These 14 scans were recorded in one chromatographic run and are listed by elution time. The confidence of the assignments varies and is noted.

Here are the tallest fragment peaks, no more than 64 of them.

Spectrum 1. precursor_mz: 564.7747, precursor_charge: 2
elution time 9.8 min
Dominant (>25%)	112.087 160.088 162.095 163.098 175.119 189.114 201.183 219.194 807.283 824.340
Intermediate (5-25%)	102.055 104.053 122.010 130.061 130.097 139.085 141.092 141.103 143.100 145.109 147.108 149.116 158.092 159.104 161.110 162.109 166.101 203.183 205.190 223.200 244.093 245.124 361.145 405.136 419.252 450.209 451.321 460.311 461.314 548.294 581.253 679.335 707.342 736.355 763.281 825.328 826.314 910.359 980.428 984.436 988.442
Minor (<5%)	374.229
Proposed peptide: [+304.2054]-NEMGMSR (prob. 0.98)
Marked peaks:
- y1, 175.119
- y4, 450.209
- y5, 581.253
- b1, 419.252
- b2, 548.294
- b3, 679.335
- b4, 736.355
- y1-NH3, 158.092
- y2-NH3, 245.124
- immonium E, 102.055
- immonium M, 104.053
- immonium R-NH3, 112.087

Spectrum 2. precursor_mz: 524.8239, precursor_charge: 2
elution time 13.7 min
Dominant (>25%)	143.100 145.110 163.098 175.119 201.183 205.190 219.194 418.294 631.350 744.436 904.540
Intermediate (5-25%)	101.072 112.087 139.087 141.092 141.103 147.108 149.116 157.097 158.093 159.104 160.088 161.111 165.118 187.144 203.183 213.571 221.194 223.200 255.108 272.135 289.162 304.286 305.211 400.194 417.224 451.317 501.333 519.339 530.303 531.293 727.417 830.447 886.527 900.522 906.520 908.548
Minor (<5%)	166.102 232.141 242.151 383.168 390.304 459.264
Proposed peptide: unknown

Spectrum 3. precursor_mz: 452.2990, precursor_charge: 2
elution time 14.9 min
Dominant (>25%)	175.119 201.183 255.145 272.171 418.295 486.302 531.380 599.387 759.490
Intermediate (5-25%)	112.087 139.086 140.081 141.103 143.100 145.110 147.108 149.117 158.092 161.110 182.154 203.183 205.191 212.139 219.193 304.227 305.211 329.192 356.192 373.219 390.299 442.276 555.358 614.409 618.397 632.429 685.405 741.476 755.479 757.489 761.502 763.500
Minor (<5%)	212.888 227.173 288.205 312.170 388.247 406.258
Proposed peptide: no peptide assigned

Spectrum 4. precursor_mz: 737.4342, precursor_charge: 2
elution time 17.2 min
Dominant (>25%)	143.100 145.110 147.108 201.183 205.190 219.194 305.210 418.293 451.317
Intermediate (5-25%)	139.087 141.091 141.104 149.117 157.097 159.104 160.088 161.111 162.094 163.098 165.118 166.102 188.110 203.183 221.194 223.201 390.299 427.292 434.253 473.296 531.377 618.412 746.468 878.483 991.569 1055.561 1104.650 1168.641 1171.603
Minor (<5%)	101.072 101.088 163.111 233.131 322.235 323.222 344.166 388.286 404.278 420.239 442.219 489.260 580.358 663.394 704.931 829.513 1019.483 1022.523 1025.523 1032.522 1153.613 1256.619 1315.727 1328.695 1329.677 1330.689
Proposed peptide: no peptide assigned

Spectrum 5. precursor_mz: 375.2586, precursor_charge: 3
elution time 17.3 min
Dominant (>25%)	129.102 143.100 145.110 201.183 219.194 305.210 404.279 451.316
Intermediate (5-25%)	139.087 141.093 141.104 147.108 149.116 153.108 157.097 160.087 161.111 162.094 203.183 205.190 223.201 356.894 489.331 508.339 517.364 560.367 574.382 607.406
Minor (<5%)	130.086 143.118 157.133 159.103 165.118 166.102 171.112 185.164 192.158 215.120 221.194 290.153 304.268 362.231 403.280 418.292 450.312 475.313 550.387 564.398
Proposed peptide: no confident match

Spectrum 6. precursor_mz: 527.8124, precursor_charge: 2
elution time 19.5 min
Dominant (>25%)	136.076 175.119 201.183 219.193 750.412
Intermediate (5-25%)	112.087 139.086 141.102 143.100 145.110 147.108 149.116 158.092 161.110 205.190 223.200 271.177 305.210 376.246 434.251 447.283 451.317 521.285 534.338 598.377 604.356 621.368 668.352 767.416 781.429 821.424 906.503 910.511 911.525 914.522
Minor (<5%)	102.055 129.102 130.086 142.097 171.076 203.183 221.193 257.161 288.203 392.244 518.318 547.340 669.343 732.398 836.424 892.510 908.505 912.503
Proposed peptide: not identified

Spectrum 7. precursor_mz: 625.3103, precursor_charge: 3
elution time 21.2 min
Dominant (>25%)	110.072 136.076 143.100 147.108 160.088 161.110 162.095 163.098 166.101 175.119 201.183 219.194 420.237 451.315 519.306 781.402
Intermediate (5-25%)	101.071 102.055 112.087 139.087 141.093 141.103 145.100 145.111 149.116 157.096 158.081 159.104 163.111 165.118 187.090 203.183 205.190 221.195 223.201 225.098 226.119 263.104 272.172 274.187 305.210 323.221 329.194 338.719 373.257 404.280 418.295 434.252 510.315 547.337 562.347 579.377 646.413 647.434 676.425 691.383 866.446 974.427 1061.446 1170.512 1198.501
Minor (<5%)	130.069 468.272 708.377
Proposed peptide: [+304.2054]-DVFDYGTM[+15.9949]DHVVR (prob. 0.90)
Marked peaks:
- y1, 175.119
- y2, 274.187
- y3, 373.257
- y4, 510.315
- b1, 420.237
- b2, 519.306
- b4, 781.402
- y6-CH4SO, 708.377
- y8-CH4SO, 866.446
- immonium H, 110.072
- immonium R-NH3, 112.087
- immonium Y, 136.076
- whole tag, 305.210

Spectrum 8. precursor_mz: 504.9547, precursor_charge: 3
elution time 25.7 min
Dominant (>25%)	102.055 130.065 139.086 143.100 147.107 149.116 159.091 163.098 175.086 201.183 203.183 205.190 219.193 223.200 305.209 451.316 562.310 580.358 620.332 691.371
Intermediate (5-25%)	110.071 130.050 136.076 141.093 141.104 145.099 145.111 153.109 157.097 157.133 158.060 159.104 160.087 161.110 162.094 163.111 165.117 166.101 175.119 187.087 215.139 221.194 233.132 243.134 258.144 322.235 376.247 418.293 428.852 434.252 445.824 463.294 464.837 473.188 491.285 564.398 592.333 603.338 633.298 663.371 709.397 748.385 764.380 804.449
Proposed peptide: [+304.2054]-WEALEEK[+304.2054] (prob. 0.80)
Marked peaks:
- y1, 451.316
- y2, 580.358
- y3, 709.397
- b1, 491.285
- b2, 620.332
- b3, 691.371
- b4, 804.449
- a1, 463.294
- a2, 592.333
- a3, 663.371
- immonium E, 102.055
- immonium W, 159.091
- whole tag, 305.209

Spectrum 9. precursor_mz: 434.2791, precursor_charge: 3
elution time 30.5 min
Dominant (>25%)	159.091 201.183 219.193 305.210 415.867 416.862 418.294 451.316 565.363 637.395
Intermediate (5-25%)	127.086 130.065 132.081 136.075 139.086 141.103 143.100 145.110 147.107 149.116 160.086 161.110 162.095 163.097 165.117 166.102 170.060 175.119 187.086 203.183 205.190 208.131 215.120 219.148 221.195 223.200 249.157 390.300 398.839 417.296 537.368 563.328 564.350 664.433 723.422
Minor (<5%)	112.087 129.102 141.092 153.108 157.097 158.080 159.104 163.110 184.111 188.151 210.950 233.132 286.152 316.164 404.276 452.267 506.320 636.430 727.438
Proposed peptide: no reliable match

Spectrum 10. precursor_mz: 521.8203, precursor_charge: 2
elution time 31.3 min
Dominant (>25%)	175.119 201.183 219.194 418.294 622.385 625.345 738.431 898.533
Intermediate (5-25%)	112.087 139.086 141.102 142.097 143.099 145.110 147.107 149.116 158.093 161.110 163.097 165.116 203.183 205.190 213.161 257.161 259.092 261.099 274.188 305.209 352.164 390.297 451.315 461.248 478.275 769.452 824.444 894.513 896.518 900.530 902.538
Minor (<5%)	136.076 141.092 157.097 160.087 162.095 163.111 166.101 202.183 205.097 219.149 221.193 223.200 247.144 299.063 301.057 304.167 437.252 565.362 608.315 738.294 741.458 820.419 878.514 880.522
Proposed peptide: no reliable match

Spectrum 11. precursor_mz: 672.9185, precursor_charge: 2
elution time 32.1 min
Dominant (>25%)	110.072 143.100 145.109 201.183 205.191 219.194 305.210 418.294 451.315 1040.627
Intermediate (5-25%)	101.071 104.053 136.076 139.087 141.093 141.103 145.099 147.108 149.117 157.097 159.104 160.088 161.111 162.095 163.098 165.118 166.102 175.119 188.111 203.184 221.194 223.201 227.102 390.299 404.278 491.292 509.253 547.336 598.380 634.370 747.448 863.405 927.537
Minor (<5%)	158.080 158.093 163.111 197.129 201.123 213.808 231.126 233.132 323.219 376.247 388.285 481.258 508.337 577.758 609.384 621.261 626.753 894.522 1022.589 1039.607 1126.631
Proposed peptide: unidentified

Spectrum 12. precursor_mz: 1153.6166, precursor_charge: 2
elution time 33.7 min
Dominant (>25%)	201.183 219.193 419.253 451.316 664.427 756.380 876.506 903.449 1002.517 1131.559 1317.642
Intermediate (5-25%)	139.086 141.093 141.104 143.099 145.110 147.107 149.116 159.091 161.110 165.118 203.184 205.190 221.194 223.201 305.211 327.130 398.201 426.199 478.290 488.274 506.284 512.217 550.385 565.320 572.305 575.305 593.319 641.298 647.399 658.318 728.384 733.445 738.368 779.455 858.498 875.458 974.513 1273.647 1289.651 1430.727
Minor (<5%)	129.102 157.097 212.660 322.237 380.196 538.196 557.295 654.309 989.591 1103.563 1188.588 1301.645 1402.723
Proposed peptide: no peptide assigned
Some peaks fit a peptide that may have been co-isolated: [+304.2054]-NSSYFVEWIPNNVK[+304.2054], 2+, precursor 1153.12. Ions: y1 451.316, b2 506.284, y2 550.385, b3 593.319, y3 664.427, b4 756.380, b5 903.449, b6 1002.517, b7 1131.559, b8 1317.642, b9 1430.727

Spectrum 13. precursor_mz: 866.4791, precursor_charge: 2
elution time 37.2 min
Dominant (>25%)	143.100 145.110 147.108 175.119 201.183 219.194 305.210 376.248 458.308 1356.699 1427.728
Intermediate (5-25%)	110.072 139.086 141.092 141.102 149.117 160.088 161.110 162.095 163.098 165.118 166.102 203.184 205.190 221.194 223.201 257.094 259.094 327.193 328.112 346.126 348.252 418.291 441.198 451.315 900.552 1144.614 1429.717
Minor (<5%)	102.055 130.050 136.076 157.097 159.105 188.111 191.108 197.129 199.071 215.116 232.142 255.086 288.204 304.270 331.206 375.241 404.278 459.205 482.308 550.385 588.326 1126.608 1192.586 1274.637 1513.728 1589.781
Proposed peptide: [+304.2054]-APDEDTLIDLLGR (prob. 0.90)
Marked peaks:
- y1, 175.119
- y2, 232.142
- y4, 458.308
- y8, 900.552
- y10, 1144.614
- y12, 1356.699
- b1, 376.248
- b3, 588.326
- b9, 1274.637
- y2-NH3, 215.116
- y10-H2O, 1126.608
- a1, 348.252
- int(EDT-H2O), 328.112
- int(EDT), 346.126
- int(EDTL), 459.205
- immonium E, 102.055
- whole tag, 305.210

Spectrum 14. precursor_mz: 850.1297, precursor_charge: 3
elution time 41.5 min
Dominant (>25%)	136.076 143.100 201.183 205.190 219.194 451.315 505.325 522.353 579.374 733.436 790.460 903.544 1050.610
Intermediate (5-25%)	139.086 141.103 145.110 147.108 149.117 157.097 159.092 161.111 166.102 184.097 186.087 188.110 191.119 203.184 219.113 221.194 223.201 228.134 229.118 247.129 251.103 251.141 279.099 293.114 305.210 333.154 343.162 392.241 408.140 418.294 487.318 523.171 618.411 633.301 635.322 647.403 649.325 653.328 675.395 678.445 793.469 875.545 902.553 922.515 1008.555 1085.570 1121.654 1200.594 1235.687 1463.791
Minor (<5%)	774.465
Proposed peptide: no reliable match

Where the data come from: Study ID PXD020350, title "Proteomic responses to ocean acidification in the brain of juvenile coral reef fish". Species of origin: Acanthochromis polyacanthus. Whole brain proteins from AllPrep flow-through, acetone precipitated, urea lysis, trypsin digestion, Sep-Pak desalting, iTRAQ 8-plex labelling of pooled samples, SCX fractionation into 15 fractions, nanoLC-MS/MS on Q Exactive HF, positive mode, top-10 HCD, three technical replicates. Digested with trypsin. Instrument of acquisition: Q Exactive HF.